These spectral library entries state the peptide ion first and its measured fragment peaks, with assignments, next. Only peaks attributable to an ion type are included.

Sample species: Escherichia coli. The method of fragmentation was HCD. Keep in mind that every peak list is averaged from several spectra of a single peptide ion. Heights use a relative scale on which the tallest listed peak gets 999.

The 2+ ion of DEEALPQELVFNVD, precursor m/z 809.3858
102.06 72 immonium E
120.08 430 immonium F
186.12 251 int NV-CO
201.09 199 int EA
214.12 208 int NV
217.08 358 a2
226.12 386 int PQ
233.11 247 y2
241.08 52 int EE-H2O
243.13 44 int EL
245.08 918 b2
259.09 56 int EE
262.12 452 int FN
330.13 107 y3-NH3
342.20 46 int ELV
355.16 608 int PQE
356.11 88 b3-H2O
371.19 46 int QEL
374.12 870 b3
427.15 187 b4-H2O
445.16 999 b4
460.25 53 int VFNV
477.20 68 y4-NH3
494.23 84 y4
530.25 87 a5
558.24 153 b5
567.31 417 int PQELV
714.38 193 int PQELVF
912.39 77 b8
1025.48 50 b9
1043.50 47 y9-NH3
1060.53 131 y9
ID confidence: 0.99